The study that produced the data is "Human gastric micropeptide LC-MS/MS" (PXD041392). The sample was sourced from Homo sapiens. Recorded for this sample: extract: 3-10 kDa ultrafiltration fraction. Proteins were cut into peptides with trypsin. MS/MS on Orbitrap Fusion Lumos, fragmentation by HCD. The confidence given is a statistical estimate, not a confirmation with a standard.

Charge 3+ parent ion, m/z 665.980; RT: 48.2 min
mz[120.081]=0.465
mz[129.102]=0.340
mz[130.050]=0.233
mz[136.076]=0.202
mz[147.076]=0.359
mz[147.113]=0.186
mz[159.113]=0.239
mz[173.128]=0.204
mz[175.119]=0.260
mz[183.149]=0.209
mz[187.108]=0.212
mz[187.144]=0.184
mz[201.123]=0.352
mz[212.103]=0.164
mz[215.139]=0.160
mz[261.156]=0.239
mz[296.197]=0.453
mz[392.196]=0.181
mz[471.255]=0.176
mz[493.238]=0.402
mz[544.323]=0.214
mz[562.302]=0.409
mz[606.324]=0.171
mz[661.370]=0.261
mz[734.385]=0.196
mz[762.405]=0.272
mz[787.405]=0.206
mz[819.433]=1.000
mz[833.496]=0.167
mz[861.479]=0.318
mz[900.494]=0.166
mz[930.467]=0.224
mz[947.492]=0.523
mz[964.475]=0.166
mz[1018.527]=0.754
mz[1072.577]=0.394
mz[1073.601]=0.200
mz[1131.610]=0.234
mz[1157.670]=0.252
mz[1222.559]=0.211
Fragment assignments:
175.12  y1 +R
544.32  y5
787.41  y7 +DQ
900.49  y8 +L
187.11  b2 +SV
159.11  a2
120.08  Imm-F
Call: SVEFEEM[Oxidation]DILDQGALQR - very likely
Mods: oxidation on M7
Theoretical neutral mass: 1994.9255 Da
Bonds covered: 5 of 16
Source protein: UDP-glucose 4-epimerase (GALE, Q14376)
Location: 59-75
Protein's organism: Homo sapiens
Precursor neutral mass: 1994.918 Da
Likely interfering peptide: FRSETITEEELVGLMNK (3+, m/z 666.01): y1 147.11, y2 261.16, y3 392.20, y5 562.30, y6 661.37, b6 734.39, b8 964.48, b10 1222.56